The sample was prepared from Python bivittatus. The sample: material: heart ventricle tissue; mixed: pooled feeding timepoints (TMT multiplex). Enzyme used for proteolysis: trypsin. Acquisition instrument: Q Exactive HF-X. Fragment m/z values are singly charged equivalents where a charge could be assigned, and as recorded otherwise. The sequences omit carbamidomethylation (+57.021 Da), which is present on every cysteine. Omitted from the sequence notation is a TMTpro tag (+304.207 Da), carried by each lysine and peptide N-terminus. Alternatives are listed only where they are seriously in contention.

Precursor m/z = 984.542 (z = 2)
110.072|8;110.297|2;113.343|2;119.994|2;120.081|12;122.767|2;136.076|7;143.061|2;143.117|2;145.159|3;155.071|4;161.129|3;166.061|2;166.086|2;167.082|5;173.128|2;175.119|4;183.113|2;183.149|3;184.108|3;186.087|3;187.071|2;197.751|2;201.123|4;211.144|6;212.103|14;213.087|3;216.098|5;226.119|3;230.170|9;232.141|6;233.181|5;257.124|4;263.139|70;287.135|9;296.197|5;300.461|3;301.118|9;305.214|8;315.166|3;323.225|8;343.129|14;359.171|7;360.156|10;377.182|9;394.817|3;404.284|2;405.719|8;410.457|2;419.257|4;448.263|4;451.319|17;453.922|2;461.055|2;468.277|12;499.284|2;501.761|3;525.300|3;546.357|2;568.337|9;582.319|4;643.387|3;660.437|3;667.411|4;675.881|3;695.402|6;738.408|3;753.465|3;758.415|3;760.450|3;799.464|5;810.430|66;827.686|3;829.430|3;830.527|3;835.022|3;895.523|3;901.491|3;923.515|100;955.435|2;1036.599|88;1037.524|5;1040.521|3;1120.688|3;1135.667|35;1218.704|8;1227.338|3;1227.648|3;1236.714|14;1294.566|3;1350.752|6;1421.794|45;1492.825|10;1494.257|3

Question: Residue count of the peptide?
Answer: 16 residues in total.

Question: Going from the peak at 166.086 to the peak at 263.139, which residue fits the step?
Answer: A residue mass of 97.053, that of proline (P), matches the observed gap of 97.053.

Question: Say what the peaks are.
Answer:
166.086,y1 +F
263.139,y2 +P
377.182,y3 +N
468.277,b1 +Y
525.300,b2 +G
582.319,b3 +G
695.402,b4 +I
810.430,b5 +D
923.515,b6 +I
1036.599,b7 +L
1135.667,b8 +V
1236.714,b9 +T
1350.752,b10 +N
1421.794,b11 +A
1492.825,b12 +A
359.171,y3-H2O
360.156,y3-NH3
1218.704,b9-H2O
667.411,a4
895.523,a6
173.128,internal-VT-CO
183.113,internal-VT-H2O
184.108,internal-NP-CO
186.087,internal-NA
201.123,internal-VT
212.103,internal-NP
216.098,internal-TN
257.124,internal-NAA
287.135,internal-TNA
315.166,internal-VTN
120.081,Imm-F
136.076,Imm-Y
305.214,intact tag

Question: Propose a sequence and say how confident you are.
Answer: YGGIDILVTNAAVNPF
Estimated confidence: 0.99

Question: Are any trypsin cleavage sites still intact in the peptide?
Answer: None present.

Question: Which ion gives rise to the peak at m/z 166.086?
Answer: m/z: 166.086 | Ion: y1 | Description: the last residue (F), charge 1+

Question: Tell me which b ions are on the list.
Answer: b1, b2, b3, b4, b5, b6, b7, b8, b9, b10, b11 and b12.